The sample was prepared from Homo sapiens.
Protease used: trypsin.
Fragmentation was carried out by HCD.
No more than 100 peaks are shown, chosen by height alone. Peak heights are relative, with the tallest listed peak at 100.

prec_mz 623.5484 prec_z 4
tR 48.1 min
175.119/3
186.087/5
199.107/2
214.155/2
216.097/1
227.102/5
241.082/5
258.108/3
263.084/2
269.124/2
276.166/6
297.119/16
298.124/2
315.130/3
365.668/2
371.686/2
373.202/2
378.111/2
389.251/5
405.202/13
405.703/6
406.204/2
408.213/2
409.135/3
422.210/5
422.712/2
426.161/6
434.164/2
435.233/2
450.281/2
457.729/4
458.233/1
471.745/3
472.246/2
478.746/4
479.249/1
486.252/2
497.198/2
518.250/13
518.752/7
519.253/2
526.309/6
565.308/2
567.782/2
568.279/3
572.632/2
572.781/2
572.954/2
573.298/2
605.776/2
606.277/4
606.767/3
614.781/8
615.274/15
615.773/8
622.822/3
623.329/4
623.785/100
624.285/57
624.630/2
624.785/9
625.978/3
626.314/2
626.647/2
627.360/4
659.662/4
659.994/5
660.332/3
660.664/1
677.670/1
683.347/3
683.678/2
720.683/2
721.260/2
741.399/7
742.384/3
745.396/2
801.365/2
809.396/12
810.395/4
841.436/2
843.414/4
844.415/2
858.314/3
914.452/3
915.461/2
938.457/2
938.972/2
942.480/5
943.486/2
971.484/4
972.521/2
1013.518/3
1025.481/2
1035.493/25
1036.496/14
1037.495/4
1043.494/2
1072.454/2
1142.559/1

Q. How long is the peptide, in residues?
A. A total of 21 residues.

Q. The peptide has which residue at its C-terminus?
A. Lysine [K].

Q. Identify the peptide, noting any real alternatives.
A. EGQEATC(cam)SRPQIVPEPM(ox)DFRK (very high)

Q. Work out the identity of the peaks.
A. 297.119 b3-18, 298.124 b3-18 M+1, 315.130 b3, 373.202 y6-64(2+), 405.202 y6(2+), 405.703 y6(2+) M+1, 406.204 y6(2+) M+2, 426.161 b4-18, 450.281 y3, 486.252 y8-64(2+), 497.198 b5-18, 518.250 y8(2+), 518.752 y8(2+) M+1, 519.253 y8(2+) M+2, 565.308 y4, 567.782 y9(2+), 572.632 y14(3+), 625.978 y15(3+), 626.314 y15(3+) M+1, 626.647 y15(3+) M+2, 659.662 y16(3+), 659.994 y16(3+) M+1, 660.332 y16(3+) M+2, 660.664 y16(3+) M+3, 683.347 y17(3+), 683.678 y17(3+) M+1, 745.396 y6-64, 809.396 y6, 810.395 y6 M+1, 1035.493 y8, 1036.496 y8 M+1, 1037.495 y8 M+2

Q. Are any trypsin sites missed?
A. 1, located after R20.

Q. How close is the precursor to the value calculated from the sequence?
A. The m/z calculates to 623.5481, so the error is +0.5 ppm.